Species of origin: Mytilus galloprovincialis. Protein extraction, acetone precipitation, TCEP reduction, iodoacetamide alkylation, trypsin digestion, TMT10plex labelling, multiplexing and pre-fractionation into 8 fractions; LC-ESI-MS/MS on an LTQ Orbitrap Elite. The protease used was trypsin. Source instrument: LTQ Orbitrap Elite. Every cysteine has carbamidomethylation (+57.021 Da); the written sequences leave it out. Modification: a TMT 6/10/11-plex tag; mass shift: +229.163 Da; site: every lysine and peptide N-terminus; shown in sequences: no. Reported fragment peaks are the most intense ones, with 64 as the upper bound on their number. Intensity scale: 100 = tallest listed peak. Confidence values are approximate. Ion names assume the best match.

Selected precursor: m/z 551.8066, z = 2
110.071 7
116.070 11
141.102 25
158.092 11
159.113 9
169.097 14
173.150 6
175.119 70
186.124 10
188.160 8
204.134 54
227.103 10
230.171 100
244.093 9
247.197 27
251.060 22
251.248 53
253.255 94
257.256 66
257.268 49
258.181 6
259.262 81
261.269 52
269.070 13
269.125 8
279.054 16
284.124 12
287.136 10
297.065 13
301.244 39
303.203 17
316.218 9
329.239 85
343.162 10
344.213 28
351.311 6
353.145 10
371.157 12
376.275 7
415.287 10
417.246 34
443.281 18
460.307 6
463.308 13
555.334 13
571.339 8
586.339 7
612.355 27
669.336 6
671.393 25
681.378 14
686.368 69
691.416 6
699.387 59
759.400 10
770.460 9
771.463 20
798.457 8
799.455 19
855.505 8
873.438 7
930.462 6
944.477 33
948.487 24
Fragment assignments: 175.119 [y1], 417.246 [y3], 759.400 [y6], 344.213 [b1], 443.281 [b2], 571.339 [b3], 686.368 [b4], 799.455 [b5], 158.092 [y1-NH3], 287.136 [y2-NH3], 669.336 [b4-NH3], 316.218 [a1], 415.287 [a2], 230.171 [intact tag]
Plausible peptides:
1. NVQDLER: high, 99%
Elemental formula: C43[13C]4H80N13[15N]O16
Theoretical neutral mass: 1101.5981 Da
Error: +0.5 ppm
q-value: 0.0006
Taxon: Mytilus galloprovincialis
Neutral mass: 1101.599 Da
Stretches of unproven order: none